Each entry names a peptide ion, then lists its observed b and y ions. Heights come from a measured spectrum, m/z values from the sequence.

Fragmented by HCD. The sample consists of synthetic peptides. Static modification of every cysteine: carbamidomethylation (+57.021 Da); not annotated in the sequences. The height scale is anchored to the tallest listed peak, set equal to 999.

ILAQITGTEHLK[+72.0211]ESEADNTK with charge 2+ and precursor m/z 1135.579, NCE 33
147.113 = 168 <y1>
227.175 = 999 <b2>
248.160 = 284 <y2>
298.213 = 424 <b3>
362.203 = 557 <y3>
426.271 = 499 <b4>
477.230 = 150 <y4>
548.267 = 362 <y5>
764.342 = 388 <y7>
866.405 = 332 <y15++>
893.385 = 378 <y8>
1022.495 = 329 <y18++>
1064.573 = 243 <b10>
1093.501 = 400 <y9>
1206.585 = 300 <y10>
1343.644 = 517 <y11>
1377.774 = 199 <b12>
1630.755 = 386 <y14>
1731.803 = 485 <y15>

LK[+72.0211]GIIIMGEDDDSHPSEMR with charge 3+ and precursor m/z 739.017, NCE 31
175.119 = 948 <y1>
306.159 = 190 <y2>
314.207 = 789 <b2>
371.229 = 411 <b3>
435.202 = 31 <y3>
484.313 = 173 <b4>
522.234 = 41 <y4>
594.733 = 88 <y10++>
597.397 = 91 <b5>
619.287 = 999 <y5>
629.323 = 29 <b11++>
659.254 = 100 <y11++>
687.765 = 176 <y12++>
710.481 = 10 <b6>
730.353 = 90 <b13++>
753.285 = 481 <y13++>
756.346 = 185 <y6>
809.827 = 75 <y14++>
843.378 = 50 <y7>
866.369 = 265 <y15++>
951.422 = 173 <y17++>
955.446 = 36 <b17++>
958.405 = 97 <y8>
1073.432 = 10 <y9>
1142.613 = 14 <b10>
1188.459 = 120 <y10>
1257.640 = 13 <b11>
1374.523 = 95 <y12>
1459.698 = 12 <b13>
1505.563 = 77 <y13>
1618.647 = 19 <y14>

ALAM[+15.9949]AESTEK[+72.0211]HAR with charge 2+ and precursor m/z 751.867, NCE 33
175.119 = 144 <y1>
185.128 = 428 <b2>
246.156 = 141 <y2>
256.166 = 422 <b3>
383.215 = 193 <y3>
403.201 = 200 <b4>
450.730 = 47 <y7++>
474.238 = 89 <b5>
550.770 = 154 <y9++>
583.331 = 216 <y4>
603.281 = 38 <b6>
624.288 = 173 <y10++>
659.806 = 227 <y11++>
712.374 = 158 <y5>
813.421 = 281 <y6>
900.453 = 906 <y7>
1029.496 = 793 <y8>
1100.533 = 999 <y9>
1247.568 = 143 <y10>
1318.606 = 113 <y11>

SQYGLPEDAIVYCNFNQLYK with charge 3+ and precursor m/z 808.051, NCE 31
147.113 = 798 <y1>
216.098 = 934 <b2>
310.176 = 578 <y2>
379.161 = 79 <b3>
423.260 = 196 <y3>
436.183 = 390 <b4>
549.267 = 999 <b5>
551.319 = 201 <y4>
665.362 = 475 <y5>
766.882 = 225 <y12++>
926.473 = 871 <y7>
961.426 = 357 <b9>
1074.510 = 33 <b10>
1086.504 = 475 <y8>
1173.579 = 65 <b11>
1249.567 = 752 <y9>
1348.635 = 541 <y10>
1461.719 = 276 <y11>

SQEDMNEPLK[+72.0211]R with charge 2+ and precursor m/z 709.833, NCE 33
175.119 = 371 <y1>
216.098 = 579 <b2>
345.140 = 91 <b3>
375.235 = 160 <y2>
460.167 = 103 <b4>
488.319 = 35 <y3>
585.372 = 999 <y4>
591.208 = 28 <b5>
714.414 = 233 <y5>
828.457 = 484 <y6>
834.293 = 35 <b7>
959.498 = 357 <y7>
1074.525 = 460 <y8>
1203.567 = 611 <y9>
1244.546 = 31 <b10>

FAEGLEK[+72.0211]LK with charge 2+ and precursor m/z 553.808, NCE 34
147.113 = 205 <y1>
219.113 = 718 <b2>
260.197 = 140 <y2>
348.155 = 59 <b3>
405.177 = 35 <b4>
460.313 = 392 <y3>
589.356 = 363 <y4>
702.440 = 138 <y5>
759.461 = 899 <y6>
888.504 = 999 <y7>
959.541 = 632 <y8>

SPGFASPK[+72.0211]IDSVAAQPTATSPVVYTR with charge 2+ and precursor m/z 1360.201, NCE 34
175.119 = 169 <y1>
242.114 = 78 <b3>
439.230 = 95 <y3>
460.219 = 107 <b5>
734.420 = 128 <y6>
821.452 = 117 <y7>
922.499 = 130 <y8>
1191.637 = 999 <y11>
1319.695 = 238 <y12>
1390.733 = 201 <y13>
1461.770 = 353 <y14>
1647.870 = 181 <y16>
1762.897 = 186 <y17>

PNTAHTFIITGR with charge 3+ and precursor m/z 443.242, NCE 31
175.119 = 999 <y1>
212.103 = 161 <b2>
223.640 = 47 <y4++>
232.140 = 154 <y2>
261.127 = 127 <b5++>
311.651 = 234 <b6++>
333.188 = 334 <y3>
384.188 = 82 <b4>
385.185 = 177 <b7++>
404.240 = 231 <y7++>
446.272 = 519 <y4>
472.769 = 130 <y8++>
498.269 = 120 <b9++>
508.288 = 48 <y9++>
521.247 = 192 <b5>
559.356 = 616 <y5>
615.833 = 270 <y11++>
622.294 = 10 <b6>
706.425 = 324 <y6>
769.363 = 27 <b7>
807.472 = 302 <y7>
882.447 = 66 <b8>
944.531 = 50 <y8>
995.531 = 28 <b9>
1015.568 = 28 <y9>

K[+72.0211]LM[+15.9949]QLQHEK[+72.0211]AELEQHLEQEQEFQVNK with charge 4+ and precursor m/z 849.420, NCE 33
147.113 = 603 <y1>
261.156 = 999 <y2>
314.207 = 756 <b2>
360.224 = 393 <y3>
461.243 = 367 <b3>
488.283 = 232 <y4>
635.351 = 269 <y5>
648.834 = 165 <b9++>
668.667 = 241 <b15+++>
684.353 = 205 <b10++>
748.874 = 398 <b11++>
749.376 = 370 <b17+++>
764.394 = 338 <y6>
764.873 = 199 <y12++>
828.902 = 154 <y13++>
855.745 = 163 <y20+++>
892.452 = 360 <y7>
893.424 = 400 <y14++>
978.812 = 214 <y23+++>
1014.487 = 298 <y16++>
1021.495 = 372 <y8>
1027.824 = 700 <y24+++>
1050.006 = 396 <y17++>
1123.560 = 282 <b17++>
1149.553 = 301 <y9>
1150.064 = 347 <y18++>
1252.110 = 251 <b19++>
1278.596 = 708 <y10>
1391.680 = 442 <y11>
1403.686 = 210 <y22++>
1528.739 = 241 <y12>

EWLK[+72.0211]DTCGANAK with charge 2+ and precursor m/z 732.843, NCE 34
147.113 = 999 <y1>
218.150 = 130 <y2>
316.129 = 290 <b2>
332.193 = 181 <y3>
403.230 = 59 <y4>
460.251 = 190 <y5>
744.356 = 43 <b5>
845.404 = 41 <b6>

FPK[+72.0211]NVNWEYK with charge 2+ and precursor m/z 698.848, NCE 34
147.113 = 452 <y1>
245.128 = 140 <b2>
310.176 = 685 <y2>
439.219 = 68 <y3>
445.245 = 255 <b3>
559.287 = 68 <b4>
625.314 = 999 <y9++>
658.356 = 79 <b5>
739.341 = 180 <y5>
772.399 = 199 <b6>
838.409 = 196 <y6>
952.452 = 472 <y7>
1152.568 = 394 <y8>
1249.621 = 75 <y9>
1250.584 = 97 <b9>

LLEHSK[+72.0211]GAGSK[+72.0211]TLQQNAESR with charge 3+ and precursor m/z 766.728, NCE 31
175.119 = 312 <y1>
227.175 = 36 <b2>
262.151 = 416 <y2>
288.640 = 9 <y5++>
352.670 = 10 <y6++>
356.218 = 22 <b3>
391.194 = 254 <y3>
416.699 = 75 <y7++>
419.227 = 8 <b7++>
454.745 = 3 <b8++>
462.231 = 227 <y4>
473.241 = 51 <y8++>
483.256 = 16 <b9++>
493.277 = 100 <b4>
523.765 = 19 <y9++>
526.772 = 8 <b10++>
576.274 = 560 <y5>
580.309 = 88 <b5>
623.823 = 24 <y10++>
626.830 = 15 <b11++>
667.339 = 2 <y11++>
677.354 = 183 <b12++>
695.850 = 5 <y12++>
704.332 = 839 <y6>
733.896 = 29 <b13++>
780.425 = 219 <b6>
797.925 = 17 <b14++>
832.391 = 999 <y7>
837.446 = 116 <b7>
861.955 = 6 <b15++>
908.484 = 236 <b8>
945.475 = 508 <y8>
965.505 = 200 <b9>
1046.522 = 462 <y9>
1052.537 = 235 <b10>
1246.639 = 25 <y10>
1252.653 = 115 <b11>
1333.671 = 2 <y11>
1353.701 = 114 <b12>
1390.692 = 12 <y12>
1466.785 = 30 <b13>
1594.844 = 32 <b14>

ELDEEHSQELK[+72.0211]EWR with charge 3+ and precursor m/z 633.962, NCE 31
175.119 = 496 <y1>
243.134 = 117 <b2>
345.682 = 77 <y4++>
361.198 = 428 <y2>
377.156 = 14 <b6++>
402.224 = 98 <y5++>
484.701 = 24 <b8++>
487.203 = 31 <b4>
490.241 = 743 <y3>
616.246 = 22 <b5>
642.820 = 89 <y9++>
690.357 = 999 <y4>
707.341 = 199 <y10++>
771.863 = 177 <y11++>
803.441 = 364 <y5>
829.376 = 359 <y12++>
840.337 = 23 <b7>
932.484 = 146 <y6>
968.396 = 13 <b8>
1060.542 = 65 <y7>
1147.574 = 242 <y8>
1210.522 = 127 <b10>
1284.633 = 73 <y9>
1413.676 = 20 <y10>

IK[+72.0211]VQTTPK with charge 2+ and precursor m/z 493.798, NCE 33
147.113 = 476 <y1>
244.166 = 501 <y2>
314.207 = 340 <b2>
345.213 = 53 <y3>
413.276 = 87 <b3>
437.256 = 89 <y7++>
446.261 = 40 <y4>
574.320 = 132 <y5>
673.388 = 999 <y6>
743.430 = 121 <b6>
873.504 = 356 <y7>